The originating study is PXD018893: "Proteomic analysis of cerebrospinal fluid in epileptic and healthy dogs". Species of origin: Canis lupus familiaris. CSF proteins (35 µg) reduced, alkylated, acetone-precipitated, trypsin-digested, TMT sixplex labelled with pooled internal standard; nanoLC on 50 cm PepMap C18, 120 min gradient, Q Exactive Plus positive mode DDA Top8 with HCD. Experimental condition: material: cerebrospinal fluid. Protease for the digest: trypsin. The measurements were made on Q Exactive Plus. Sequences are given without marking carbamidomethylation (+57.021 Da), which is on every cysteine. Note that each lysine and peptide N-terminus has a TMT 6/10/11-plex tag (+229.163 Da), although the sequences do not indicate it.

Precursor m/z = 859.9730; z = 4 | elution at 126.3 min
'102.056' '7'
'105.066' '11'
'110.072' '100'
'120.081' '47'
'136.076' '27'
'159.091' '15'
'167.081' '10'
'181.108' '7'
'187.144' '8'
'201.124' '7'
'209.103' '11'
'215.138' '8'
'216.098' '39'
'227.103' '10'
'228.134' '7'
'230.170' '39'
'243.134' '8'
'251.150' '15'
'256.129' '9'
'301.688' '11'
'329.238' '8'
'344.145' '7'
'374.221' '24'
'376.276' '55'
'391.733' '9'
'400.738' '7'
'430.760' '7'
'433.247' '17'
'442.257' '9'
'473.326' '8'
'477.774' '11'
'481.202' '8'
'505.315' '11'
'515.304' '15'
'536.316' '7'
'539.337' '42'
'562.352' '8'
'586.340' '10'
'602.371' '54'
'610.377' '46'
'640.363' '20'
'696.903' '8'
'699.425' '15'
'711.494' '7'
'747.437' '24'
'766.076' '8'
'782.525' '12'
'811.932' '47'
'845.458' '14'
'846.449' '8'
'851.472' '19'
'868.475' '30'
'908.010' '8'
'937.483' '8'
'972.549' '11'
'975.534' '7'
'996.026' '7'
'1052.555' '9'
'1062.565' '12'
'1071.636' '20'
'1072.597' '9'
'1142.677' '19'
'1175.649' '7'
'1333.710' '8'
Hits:
  VADALTTAVAHLDDLPSALSALSDLHAYK (prob. 0.99)
PTMs: only the fixed ones; Calculated mass: 3435.8655 Da; Mass error: -0.8 ppm; Explained intensity: 65%; Bonds covered: 21 of 28; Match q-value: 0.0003; Protein's organism: Canis lupus; Residues the ladder does not order: A2-D3, T6-A8, P16-A18, S20-A21
Fragment assignments:
110.072	immonium H
136.076	immonium Y
181.108	int(AH-CO)
187.144	int(LT-CO)
201.124	int(LS)
209.103	int(AH)
215.138	int(LT)
230.170	tag ion
251.150	int(HL)
256.129	int(PSA)
329.238	b1
344.145	int(LDD)
374.221	y4^2+
376.276	y1
430.760	y5^2+
481.202	int(HLDD)
515.304	b3
539.337	y2
586.340	b4
610.377	y3
640.363	b11^2+
696.903	b12^2+
699.425	b5
747.437	y4
811.932	b14^2+
851.472	y14^2+
868.475	b15^2+
908.010	y15^2+
972.549	b8
975.534	y6
996.026	b18^2+
1062.565	y7
1071.636	b9
1142.677	b10
1175.649	y8
1333.710	y10